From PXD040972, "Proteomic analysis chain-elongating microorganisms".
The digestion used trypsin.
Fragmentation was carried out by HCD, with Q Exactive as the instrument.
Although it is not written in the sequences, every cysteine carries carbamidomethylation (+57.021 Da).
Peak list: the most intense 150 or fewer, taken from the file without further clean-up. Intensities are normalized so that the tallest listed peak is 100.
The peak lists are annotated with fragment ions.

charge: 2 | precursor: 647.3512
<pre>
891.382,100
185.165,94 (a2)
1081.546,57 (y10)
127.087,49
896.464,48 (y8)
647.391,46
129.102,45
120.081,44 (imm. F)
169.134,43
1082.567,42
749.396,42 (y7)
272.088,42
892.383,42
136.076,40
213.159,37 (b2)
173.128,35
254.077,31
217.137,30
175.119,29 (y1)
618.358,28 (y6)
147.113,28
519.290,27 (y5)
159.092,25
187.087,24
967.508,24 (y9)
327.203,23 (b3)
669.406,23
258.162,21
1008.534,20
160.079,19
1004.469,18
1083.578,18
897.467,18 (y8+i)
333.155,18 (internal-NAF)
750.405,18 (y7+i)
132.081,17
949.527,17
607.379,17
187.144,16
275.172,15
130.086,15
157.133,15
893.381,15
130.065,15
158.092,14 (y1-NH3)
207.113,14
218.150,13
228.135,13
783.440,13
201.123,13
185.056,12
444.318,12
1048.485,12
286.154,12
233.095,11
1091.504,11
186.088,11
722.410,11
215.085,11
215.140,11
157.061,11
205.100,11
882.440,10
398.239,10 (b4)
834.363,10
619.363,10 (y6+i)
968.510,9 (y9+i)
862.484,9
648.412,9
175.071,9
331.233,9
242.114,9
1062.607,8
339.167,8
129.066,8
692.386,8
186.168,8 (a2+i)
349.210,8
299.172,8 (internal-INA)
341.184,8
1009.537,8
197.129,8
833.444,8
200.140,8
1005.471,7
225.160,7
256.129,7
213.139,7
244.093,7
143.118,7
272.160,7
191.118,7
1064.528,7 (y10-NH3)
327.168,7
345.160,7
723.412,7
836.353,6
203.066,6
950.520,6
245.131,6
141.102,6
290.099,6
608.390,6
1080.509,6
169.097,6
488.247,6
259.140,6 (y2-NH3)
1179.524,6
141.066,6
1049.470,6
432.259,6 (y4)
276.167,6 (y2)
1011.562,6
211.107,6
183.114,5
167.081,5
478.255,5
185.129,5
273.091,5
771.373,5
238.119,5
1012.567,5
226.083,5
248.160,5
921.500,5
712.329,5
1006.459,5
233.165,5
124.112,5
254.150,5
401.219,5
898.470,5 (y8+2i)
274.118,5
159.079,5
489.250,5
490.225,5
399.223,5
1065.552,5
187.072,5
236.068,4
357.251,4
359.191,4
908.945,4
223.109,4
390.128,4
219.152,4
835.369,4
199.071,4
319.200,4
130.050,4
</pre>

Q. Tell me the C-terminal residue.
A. R (arginine).

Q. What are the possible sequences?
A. VINAFMVSGVTR - 99%

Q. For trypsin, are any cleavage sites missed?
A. It has none.